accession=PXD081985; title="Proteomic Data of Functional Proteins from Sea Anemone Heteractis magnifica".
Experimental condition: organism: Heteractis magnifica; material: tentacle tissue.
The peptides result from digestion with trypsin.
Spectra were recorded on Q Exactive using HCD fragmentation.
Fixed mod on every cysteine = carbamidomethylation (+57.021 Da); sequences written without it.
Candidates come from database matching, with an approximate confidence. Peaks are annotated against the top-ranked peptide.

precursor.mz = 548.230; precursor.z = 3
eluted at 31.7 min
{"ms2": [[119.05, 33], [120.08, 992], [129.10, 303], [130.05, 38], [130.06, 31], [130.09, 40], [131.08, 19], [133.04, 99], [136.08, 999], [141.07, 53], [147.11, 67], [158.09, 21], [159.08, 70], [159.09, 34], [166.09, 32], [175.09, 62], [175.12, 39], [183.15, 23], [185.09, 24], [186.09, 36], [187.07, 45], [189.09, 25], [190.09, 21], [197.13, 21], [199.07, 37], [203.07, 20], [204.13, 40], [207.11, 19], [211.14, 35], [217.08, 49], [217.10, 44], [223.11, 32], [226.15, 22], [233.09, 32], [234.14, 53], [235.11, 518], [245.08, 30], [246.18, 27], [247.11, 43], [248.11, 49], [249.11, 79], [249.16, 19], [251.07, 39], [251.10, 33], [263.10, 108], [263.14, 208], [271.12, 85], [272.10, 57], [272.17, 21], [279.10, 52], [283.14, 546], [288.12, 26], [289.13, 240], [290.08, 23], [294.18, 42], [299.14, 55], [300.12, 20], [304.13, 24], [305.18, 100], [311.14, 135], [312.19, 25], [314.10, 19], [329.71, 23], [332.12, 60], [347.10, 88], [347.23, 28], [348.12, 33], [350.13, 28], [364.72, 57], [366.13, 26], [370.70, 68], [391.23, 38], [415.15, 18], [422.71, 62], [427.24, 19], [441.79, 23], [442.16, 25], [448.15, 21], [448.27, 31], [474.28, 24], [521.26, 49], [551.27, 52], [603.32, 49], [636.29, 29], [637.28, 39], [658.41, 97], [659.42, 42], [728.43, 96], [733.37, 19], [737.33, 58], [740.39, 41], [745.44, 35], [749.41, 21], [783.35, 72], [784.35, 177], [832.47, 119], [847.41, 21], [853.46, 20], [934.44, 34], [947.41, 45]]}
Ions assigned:
* 166.09 = y1 +F
* 263.14 = y2 +P
* 391.23 = y3 +K
* 551.27 = y4 +C
* 737.33 = y6 +GE
* 311.14 = b2 +FY
* 283.14 = a2
* 288.12 = internal ETG
* 347.10 = internal GEC
* 366.13 = internal YDS
* 442.16 = internal YYD
* 448.15 = internal TGEC
* 120.08 = imm. F
* 133.04 = imm. C(cam)
* 136.08 = imm. Y
Possible peptides:
#1 FYYDSETGECKPF (favoured, 75%)